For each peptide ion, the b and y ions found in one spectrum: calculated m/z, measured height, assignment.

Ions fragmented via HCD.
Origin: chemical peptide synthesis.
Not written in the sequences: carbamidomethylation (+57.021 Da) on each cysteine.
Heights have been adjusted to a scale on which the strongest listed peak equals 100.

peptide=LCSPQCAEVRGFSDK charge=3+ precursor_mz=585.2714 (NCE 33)
(147.113 13) [y1] (262.140 5) [y2] (274.122 31) [b2] (349.172 6) [y3] (361.154 4) [b3] (404.719 6) [y7²⁺] (496.240 2) [y4] (504.759 3) [y9²⁺] (553.262 5) [y5] (584.774 19) [y10²⁺]
(648.804 16) [y11²⁺] (697.330 100) [y12²⁺] (709.363 6) [y6] (740.846 84) [y13²⁺] (808.431 9) [y7] (820.861 17) [y14²⁺] (937.474 8) [y8] (1008.511 14) [y9] (1168.542 25) [y10] (1296.600 7) [y11]
(1393.653 4) [y12]

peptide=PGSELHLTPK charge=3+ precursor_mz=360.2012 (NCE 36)
(147.113 53) [y1] (155.081 26) [b2] (242.114 25) [b3] (244.166 100) [y2] (298.182 11) [y5²⁺] (311.153 38) [b6²⁺] (345.213 30) [y3] (354.724 1) [y6²⁺] (367.695 4) [b7²⁺] (371.156 39) [b4]
(418.219 3) [b8²⁺] (458.297 7) [y4] (484.240 22) [b5] (595.356 10) [y5] (621.299 23) [b6] (708.440 4) [y6]

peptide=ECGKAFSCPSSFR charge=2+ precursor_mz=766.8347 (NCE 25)
(175.119 14) [y1] (290.081 19) [b2] (347.102 4) [b3] (409.219 9) [y3] (475.197 10) [b4] (546.234 23) [b5] (593.304 28) [y5] (593.787 11) [y10²⁺] (622.298 34) [y11²⁺] (693.302 14) [b6]
(702.313 50) [y12²⁺] (753.335 25) [y6] (780.334 6) [b7] (840.367 50) [y7] (940.365 11) [b8] (987.435 72) [y8] (1058.472 100) [y9] (1124.450 4) [b10] (1243.589 19) [y11]

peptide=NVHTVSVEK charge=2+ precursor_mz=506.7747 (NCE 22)
(147.113 12) [y1] (214.119 18) [b2] (351.178 18) [b3] (400.219 100) [y7²⁺] (449.753 6) [y8²⁺] (662.372 24) [y6] (799.431 41) [y7] (866.437 12) [b8]